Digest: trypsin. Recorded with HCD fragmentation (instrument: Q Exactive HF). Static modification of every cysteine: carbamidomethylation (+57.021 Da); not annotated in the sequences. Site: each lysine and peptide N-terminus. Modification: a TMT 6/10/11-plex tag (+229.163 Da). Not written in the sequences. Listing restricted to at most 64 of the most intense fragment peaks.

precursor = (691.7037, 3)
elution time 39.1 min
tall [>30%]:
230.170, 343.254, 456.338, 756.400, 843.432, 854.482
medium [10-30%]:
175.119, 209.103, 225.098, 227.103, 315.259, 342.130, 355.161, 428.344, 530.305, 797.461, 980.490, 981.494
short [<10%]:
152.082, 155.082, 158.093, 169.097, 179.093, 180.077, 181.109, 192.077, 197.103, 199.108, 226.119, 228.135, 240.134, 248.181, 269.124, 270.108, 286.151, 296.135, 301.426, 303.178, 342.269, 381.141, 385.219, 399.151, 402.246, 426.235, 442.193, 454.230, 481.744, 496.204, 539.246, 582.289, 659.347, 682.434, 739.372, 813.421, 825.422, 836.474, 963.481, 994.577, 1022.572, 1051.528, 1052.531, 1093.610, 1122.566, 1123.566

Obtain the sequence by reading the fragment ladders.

The 3+ precursor at m/z 691.7037 corresponds to a neutral mass of 2072.089 Da.

y ladder from the C-terminus, baseline water + proton = 19.018:
y1 175.119: +156.101 = R
y2 303.178: +128.059 = Q
y3 402.246: +99.068 = V
y4 530.305: +128.059 = Q
y5 659.347: +129.042 = E
y6 756.400: +97.053 = P
y7 843.432: +87.032 = S
y8 980.490: +137.058 = H
y9 1051.528: +71.038 = A
y10 1122.566: +71.038 = A
Gap between the last y ion and the whole peptide (MH+): 950.53 = a gap, left open

b ladder (N-terminus first), start = proton (1.007):
b1 343.254: +342.247 = L/I with the terminal +229.16
b2 456.338: +113.084 = L/I
b4 682.434: +226.096 = possibly E + P (order not shown)
b5 797.461: +115.027 = D
b6 854.482: +57.021 = G
b8 1022.572: +168.090 = possibly A + P (order not shown)
b9 1093.610: +71.038 = A

The complement of y 1122.566 lies 97.06 from b 854.482: P

Combined: LL[226.096 Da]DGPAAHSPEQVQR. These steps give only the mass of each gap. L is written for L/I.

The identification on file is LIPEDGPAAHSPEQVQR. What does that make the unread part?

The gap of 226.096 is PE, calculated 226.095.
Whole peptide: calculated 2072.085 Da, measured 2072.089.

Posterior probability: 0.99
Peaks accounted for:
int(GP)	155.082
y1-NH3	158.093
int(PA)	169.097
y1	175.119
int(AH-CO)	181.109
int(HS-CO)	197.103
int(PE-CO)	199.108
int(AH)	209.103
int(HS)	225.098
int(GPA)	226.119
int(PE)	227.103
int(QV)	228.135
tag ion	230.170
int(PAA)	240.134
int(DGP)	270.108
y2-NH3	286.151
int(AHS)	296.135
y2	303.178
a1	315.259
int(PED)	342.130
b1	343.254
int(PEQ)	355.161
y3-NH3	385.219
int(PEDG)	399.151
y3	402.246
a2	428.344
int(SPEQ)	442.193
int(PEQV)	454.230
b2	456.338
y8-H2O++	481.744
int(PEDGP)	496.204
y4	530.305
int(PEQVQ)	582.289
y5	659.347
b4	682.434
y6-NH3	739.372
y6	756.400
b5	797.461
y7-H2O	825.422
b6-H2O	836.474
y7	843.432
b6	854.482
y8	980.490
y8 iso1	981.494
a8	994.577
b8	1022.572
y9	1051.528
y9 iso1	1052.531
b9	1093.610
y10	1122.566
y10 iso1	1123.566